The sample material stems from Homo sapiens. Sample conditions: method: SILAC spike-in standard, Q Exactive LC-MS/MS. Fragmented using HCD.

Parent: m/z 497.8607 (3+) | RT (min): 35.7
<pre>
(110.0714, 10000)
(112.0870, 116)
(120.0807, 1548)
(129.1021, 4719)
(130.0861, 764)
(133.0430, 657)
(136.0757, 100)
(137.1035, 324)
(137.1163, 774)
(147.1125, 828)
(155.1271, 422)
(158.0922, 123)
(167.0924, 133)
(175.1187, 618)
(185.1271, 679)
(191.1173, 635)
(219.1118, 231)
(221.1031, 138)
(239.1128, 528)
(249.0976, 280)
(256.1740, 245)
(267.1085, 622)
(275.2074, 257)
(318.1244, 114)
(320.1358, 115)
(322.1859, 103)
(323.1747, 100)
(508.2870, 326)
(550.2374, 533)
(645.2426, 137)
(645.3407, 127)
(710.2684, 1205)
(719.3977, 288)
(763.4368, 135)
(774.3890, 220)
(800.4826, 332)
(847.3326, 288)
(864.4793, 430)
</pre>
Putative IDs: {"HEAC[+57.0215]FHC[+57.0215]SQC[+57.0215]R": "99%"}
Molecular formula: C58H86N22O19S3; Mass error: +0.1 ppm; Bonds covered: 5 of 10; Source protein: Four and a half LIM domains protein 2 (FHL2, Q14192); Residues: 62-72; Precursor neutral mass: 1490.560 Da
Labelled peaks: 175.1187 = y1, 550.2374 = y4, 710.2684 = y5, 847.3326 = y6, 267.1085 = b2, 645.2426 = b5, 158.0922 = y1-NH3, 318.1244 = y2-NH3, 249.0976 = b2-H2O, 320.1358 = b3-H2O, 239.1128 = a2, 110.0714 = H immonium, 112.0870 = R-NH3 immonium, 120.0807 = F immonium, 133.0430 = C(cam) immonium